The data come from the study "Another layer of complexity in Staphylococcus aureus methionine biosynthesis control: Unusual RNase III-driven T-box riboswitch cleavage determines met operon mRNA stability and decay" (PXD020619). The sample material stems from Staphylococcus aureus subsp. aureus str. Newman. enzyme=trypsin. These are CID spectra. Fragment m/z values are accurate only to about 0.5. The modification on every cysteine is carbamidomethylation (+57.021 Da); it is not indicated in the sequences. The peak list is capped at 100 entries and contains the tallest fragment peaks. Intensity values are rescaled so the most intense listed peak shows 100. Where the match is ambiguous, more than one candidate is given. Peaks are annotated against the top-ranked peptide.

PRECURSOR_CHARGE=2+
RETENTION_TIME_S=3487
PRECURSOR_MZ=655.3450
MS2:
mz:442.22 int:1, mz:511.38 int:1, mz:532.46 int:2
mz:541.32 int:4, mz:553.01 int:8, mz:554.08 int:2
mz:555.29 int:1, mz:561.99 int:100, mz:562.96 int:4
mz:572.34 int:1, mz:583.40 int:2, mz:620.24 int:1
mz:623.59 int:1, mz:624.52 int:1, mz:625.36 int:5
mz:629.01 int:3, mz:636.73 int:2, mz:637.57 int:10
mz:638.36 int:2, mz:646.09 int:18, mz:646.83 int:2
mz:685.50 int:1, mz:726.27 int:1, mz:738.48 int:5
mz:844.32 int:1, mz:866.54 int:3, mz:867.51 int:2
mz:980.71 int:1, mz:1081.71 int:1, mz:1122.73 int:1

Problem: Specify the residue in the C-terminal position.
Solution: The residue is lysine (K).

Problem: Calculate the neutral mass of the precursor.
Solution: Applying (m/z − 1.00728) × 2 yields 1308.675 Da.

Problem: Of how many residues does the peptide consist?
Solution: 11 residues.

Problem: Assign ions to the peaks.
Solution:
y4: 511.38
y9^2: 541.32
b5: 572.34
y5: 625.36
precursor-H2O^2: 646.09
y6: 738.48
y7: 866.54

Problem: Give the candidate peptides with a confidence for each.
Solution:
- LDTNQLNENIK(+8.01) (confidence 0.99)

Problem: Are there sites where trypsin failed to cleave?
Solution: Missed cleavages: none.